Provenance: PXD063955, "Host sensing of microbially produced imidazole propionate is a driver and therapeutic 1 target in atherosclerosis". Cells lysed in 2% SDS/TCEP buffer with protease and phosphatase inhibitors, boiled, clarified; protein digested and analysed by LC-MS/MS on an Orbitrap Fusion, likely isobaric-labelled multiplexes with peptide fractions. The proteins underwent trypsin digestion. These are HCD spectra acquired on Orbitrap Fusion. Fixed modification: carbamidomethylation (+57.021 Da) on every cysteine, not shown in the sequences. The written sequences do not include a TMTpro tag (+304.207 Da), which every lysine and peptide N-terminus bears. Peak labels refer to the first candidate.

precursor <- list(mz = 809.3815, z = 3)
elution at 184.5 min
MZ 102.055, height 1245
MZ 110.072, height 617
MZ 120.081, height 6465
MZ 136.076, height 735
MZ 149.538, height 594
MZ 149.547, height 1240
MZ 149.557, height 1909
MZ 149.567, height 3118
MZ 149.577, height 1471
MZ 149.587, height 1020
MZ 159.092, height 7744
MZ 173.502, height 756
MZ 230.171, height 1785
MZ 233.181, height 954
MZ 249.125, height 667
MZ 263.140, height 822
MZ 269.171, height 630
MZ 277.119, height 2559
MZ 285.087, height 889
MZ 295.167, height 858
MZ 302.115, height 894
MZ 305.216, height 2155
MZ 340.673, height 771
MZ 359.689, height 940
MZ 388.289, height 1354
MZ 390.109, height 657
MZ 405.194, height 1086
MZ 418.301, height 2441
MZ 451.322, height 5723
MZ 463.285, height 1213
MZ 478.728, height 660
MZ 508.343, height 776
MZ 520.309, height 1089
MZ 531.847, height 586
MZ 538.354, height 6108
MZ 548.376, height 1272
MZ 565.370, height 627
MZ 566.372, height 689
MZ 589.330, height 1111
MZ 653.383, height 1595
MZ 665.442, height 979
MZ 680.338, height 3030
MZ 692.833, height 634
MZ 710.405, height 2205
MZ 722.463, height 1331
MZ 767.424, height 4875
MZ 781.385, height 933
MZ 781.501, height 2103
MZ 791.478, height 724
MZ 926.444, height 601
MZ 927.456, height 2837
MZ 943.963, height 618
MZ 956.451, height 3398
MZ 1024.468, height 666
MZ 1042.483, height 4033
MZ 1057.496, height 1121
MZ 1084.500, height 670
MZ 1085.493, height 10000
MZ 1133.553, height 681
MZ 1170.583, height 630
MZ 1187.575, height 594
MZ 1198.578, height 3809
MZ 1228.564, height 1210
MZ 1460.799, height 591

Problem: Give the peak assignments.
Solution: {"451.322": "y(1)+", "538.354": "y(2)+", "653.383": "y(3)+", "710.405": "y(4)+", "767.424": "y(5)+", "927.456": "y(6)+", "1042.483": "y(7)+", "1228.564": "y(8)+", "463.285": "b(2)+", "520.309": "b(3)+", "680.338": "b(4)+", "956.451": "b(6)+", "1085.493": "b(7)+", "1198.578": "b(8)+", "1024.468": "y(7)-H2O+", "1057.496": "a(7)+", "1170.583": "a(8)+", "249.125": "int EF-CO", "277.119": "int EF", "302.115": "int WD", "390.109": "int DCGG", "102.055": "E immonium", "120.081": "F immonium", "159.092": "W immonium", "305.216": "cleaved tag"}

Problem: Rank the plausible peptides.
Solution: GTGCEFELWDCGGDSK
Conf.: near certain

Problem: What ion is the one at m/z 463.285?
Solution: That's b(2)+ at m/z 463.285, in other words the first 2 residues (GT), charge 1+.

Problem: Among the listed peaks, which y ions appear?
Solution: y1, y2, y3, y4, y5, y6, y7 and y8.